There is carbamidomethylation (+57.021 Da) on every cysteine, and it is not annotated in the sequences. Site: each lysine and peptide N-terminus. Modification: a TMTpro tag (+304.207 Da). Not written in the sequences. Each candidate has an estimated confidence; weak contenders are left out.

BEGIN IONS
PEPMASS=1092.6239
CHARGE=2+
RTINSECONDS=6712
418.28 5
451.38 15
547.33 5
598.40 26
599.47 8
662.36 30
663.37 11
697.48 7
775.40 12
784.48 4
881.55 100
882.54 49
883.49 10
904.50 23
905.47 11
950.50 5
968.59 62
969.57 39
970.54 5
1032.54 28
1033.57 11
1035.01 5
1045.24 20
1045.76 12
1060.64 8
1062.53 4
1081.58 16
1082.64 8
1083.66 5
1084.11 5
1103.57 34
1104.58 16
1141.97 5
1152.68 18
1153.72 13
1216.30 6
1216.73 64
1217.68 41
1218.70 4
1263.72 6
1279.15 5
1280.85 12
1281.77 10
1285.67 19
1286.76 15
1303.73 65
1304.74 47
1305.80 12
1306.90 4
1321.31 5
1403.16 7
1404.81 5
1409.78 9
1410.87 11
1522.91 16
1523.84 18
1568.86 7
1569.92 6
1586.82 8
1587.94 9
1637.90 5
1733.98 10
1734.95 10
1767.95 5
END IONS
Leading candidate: LEDIEQALSPSVFK, 99%
PTMs: only the fixed ones
Formula: C87[13C]14H164N18[15N]4O30
Matched intensity: 86%
Cleavages seen: 13 of 13
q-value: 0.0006
Neutral mass: 2183.233 Da
Order not fixed by the main ion series: none
Assigned peaks: 418.28 b1, 451.38 y1, 547.33 b2, 598.40 y2, 599.47 y2 13C, 662.36 b3, 663.37 b3 13C, 697.48 y3, 775.40 b4, 784.48 y4, 881.55 y5, 882.54 y5 13C, 904.50 b5, 905.47 b5 13C, 950.50 y6-18, 968.59 y6, 969.57 y6 13C, 1032.54 b6, 1033.57 b6 13C, 1081.58 y7, 1082.64 y7 13C, 1103.57 b7, 1104.58 b7 13C, 1152.68 y8, 1153.72 y8 13C, 1216.73 b8, 1217.68 b8 13C, 1263.72 y9-17, 1280.85 y9, 1281.77 y9 13C, 1285.67 b9-18, 1286.76 b9-18 13C, 1303.73 b9, 1304.74 b9 13C, 1409.78 y10, 1522.91 y11, 1523.84 y11 13C, 1568.86 b12-18, 1586.82 b12, 1587.94 b12 13C, 1637.90 y12, 1733.98 b13, 1734.95 b13 13C

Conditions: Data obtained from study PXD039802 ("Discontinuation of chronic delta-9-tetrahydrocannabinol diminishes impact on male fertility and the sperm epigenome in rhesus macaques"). The sample is from Macaca mulatta. Conditions of this sample: run type: fraction series; material: seminal fluid; mixed conditions: pre-THC, moderate THC, heavy THC and post-discontinuation samples plus pooled reference. enzyme=trypsin. These spectra were measured on Orbitrap Fusion. Low-resolution MS/MS; allow 0.5 m/z on fragment masses.